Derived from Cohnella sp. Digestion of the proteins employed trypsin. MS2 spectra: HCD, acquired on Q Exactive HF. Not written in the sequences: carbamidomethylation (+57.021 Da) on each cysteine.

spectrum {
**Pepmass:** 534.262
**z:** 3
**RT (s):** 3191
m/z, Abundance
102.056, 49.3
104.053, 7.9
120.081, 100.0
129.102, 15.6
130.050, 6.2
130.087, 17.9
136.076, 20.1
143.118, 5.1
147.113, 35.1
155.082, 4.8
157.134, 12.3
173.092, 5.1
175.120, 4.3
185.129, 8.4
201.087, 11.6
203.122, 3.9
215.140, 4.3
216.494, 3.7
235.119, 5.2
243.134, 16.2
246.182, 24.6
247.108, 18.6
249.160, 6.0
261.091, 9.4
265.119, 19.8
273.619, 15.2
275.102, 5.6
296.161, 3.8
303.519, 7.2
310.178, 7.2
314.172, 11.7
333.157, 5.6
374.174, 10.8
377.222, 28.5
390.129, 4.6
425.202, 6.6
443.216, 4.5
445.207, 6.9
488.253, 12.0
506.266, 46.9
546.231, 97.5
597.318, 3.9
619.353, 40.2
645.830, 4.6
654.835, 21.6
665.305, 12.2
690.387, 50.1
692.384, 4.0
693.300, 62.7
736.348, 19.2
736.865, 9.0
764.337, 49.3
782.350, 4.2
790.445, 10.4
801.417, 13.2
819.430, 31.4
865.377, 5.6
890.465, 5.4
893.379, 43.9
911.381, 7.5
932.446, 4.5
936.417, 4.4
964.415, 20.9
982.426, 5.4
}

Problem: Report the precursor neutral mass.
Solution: The calculation (m/z − 1.00728) × 3 returns 1599.764 Da.

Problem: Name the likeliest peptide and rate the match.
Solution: EYDRFAEALEMVK
Confidence in the match: high

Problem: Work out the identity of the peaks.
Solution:
a1+ 102.056
immonium M 104.053
immonium F 120.081
y1-H2O+ 129.102
y1-NH3+ 130.087
immonium Y 136.076
y1+ 147.113
AL-CO internal 157.134
AE-CO internal 173.092
AL internal 185.129
AE internal 201.087
LE-CO internal 215.140
LE internal 243.134
y2+ 246.182
EM internal 261.091
a2+ 265.119
b4-H2O++ 273.619
b2-H2O+ 275.102
EAL-H2O internal 296.161
y5++ 310.178
EAL internal 314.172
LEM internal 374.174
y3+ 377.222
b3-H2O+ 390.129
EALE internal 443.216
y4-H2O+ 488.253
y4+ 506.266
b4-H2O+ 546.231
y10++ 597.318
y5+ 619.353
y11-H2O++ 645.830
y11++ 654.835
y6+ 690.387
b5-H2O+ 693.300
b6-H2O+ 764.337
b6+ 782.350
y7-H2O+ 801.417
y7+ 819.430
y8+ 890.465
b7-H2O+ 893.379
b8-H2O+ 964.415
b8+ 982.426

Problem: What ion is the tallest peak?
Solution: mz=120.081; ion=immonium F; description=the immonium ion of phenylalanine